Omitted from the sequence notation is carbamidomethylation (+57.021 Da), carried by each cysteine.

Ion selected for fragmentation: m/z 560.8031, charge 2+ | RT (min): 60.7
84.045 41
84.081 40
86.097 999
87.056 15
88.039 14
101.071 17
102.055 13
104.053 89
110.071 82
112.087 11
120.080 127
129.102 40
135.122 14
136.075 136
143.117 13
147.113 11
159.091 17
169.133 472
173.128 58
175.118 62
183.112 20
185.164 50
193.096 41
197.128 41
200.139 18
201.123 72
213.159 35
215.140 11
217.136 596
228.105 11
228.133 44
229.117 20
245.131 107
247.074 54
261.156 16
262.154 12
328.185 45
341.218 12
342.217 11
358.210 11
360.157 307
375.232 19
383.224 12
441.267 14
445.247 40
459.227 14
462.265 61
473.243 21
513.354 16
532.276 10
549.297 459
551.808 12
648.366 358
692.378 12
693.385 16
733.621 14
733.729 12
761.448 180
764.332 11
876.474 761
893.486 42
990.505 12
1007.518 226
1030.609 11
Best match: IMDLVSSLSR
ID confidence: near certain, 99%
Alternative assignments: none found
PTMs: none
Calculated mass: 1119.5958 Da
Error: -3.7 ppm
Share of listed intensity explained: 77%
Cleavages seen: 9 of 9
Protein: Neprilysin (MME, P08473)
Residues: 376-385
Taxon: Homo sapiens
Precursor neutral mass: 1119.592 Da
Assignments: immonium L/I (86.097), immonium D (88.039), immonium M (104.053), immonium R-NH3 (112.087), int(SL-CO) (173.128), y1 (175.118), int(SL-H2O) (183.112), int(LV-CO) (185.164), int(SL) (201.123), int(LV) (213.159), a2 (217.136), int(DL) (229.117), b2 (245.131), int(MD) (247.074), y2 (262.154), int(DLV) (328.185), y3-NH3 (358.210), b3 (360.157), y3 (375.232), a4 (445.247), int(MDLV) (459.227), y4 (462.265), b4 (473.243), y5-NH3 (532.276), y5 (549.297), y6 (648.366), y7 (761.448), y8 (876.474), y9 (1007.518)

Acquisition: Sampled organism(s): Homo sapiens. Recorded for this sample: strain: HCA2-hTert; material: primary fibroblasts; genotype: ATG7 knockout; treatment: heavy SILAC labeling (13C6 Arg, 13C6 Lys); time: 2 days of labeling; medium: SILAC MEM with 15% dialyzed FBS; setting: confluent quiescent culture. The technique used to fragment the peptides was HCD.